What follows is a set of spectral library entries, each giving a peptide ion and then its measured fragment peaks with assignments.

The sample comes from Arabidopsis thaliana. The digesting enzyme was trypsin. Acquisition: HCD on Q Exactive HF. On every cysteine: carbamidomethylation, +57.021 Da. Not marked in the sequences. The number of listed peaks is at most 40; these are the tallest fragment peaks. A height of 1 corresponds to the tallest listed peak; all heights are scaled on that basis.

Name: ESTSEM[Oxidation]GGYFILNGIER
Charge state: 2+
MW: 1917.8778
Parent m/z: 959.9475
| Ion m/z | I(rel) | label |
| :--- | :--- | :--- |
| 129.103 | 0.062 |  |
| 136.076 | 0.058 | Imm-Y |
| 175.119 | 0.245 | y1 |
| 185.092 | 0.087 |  |
| 185.166 | 0.059 |  |
| 199.072 | 0.083 | b2-18 |
| 199.180 | 0.108 |  |
| 208.521 | 0.676 |  |
| 244.092 | 0.056 |  |
| 277.087 | 0.059 | internal EM[Oxidation] |
| 300.119 | 0.264 | b3-18 |
| 302.070 | 0.101 |  |
| 302.109 | 0.123 |  |
| 304.163 | 0.274 | y2 |
| 333.178 | 0.063 |  |
| 343.161 | 0.065 |  |
| 369.138 | 0.064 |  |
| 387.150 | 0.085 | b4-18 |
| 474.267 | 0.360 | y4 |
| 498.182 | 0.074 |  |
| 516.185 | 0.093 | b5-18 |
| 588.310 | 0.718 | y5 |
| 663.224 | 0.067 | b6-18 |
| 701.393 | 1.000 | y6 |
| 814.473 | 0.520 | y7 |
| 884.059 | 0.066 |  |
| 910.435 | 0.064 |  |
| 928.453 | 0.052 |  |
| 940.322 | 0.094 | b9-18 |
| 961.549 | 0.619 | y8 |
| 1124.614 | 0.109 | y9 |
| 1181.625 | 0.261 | y10 |
| 1218.476 | 0.078 | b11 |
| 1238.651 | 0.839 | y11 |
| 1321.674 | 0.204 |  |
| 1322.706 | 0.062 |  |
| 1385.676 | 0.287 | y12 |
| 1386.705 | 0.094 |  |
| 1514.726 | 0.071 | y13 |
| 1601.746 | 0.065 | y14 |
Match confidence: confident, 99%